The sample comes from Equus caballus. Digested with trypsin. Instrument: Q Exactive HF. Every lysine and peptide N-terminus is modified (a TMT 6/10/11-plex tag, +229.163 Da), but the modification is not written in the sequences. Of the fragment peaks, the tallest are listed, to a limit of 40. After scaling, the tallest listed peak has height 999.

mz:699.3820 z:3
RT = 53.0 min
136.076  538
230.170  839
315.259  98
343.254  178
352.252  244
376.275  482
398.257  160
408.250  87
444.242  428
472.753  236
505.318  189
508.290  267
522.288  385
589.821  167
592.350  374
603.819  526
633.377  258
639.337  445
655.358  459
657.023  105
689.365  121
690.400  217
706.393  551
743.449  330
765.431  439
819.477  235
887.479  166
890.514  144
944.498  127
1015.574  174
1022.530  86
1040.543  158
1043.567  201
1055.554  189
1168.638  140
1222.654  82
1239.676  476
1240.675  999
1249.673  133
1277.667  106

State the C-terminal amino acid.
K, that is, lysine.

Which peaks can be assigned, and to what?
y1 +K (376.275), y2 +E (505.318), y3 +S (592.350), y4 +N (706.393), y5 +L (819.477), y6 +A (890.514), b1 +L (343.254), b6 (887.479), b6^2 (444.242), b7 +G (944.498), b7^2 (472.753), b8 +V (1043.567), b8^2 (522.288), b9^2 +Y (603.819), b10 +A (1277.667), b10^2 (639.337), y4-NH3 (689.365), a1 (315.259), a8 (1015.574), a10 (1249.673), immonium Y (136.076), intact tag (230.170)

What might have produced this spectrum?
LRSEGDGVYALNSEK - 99%

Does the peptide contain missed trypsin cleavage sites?
1, C-terminal to R2.

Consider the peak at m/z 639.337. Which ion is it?
m/z 639.337 is b10^2: the first 10 residues (LRSEGDGVYA), charge 2+.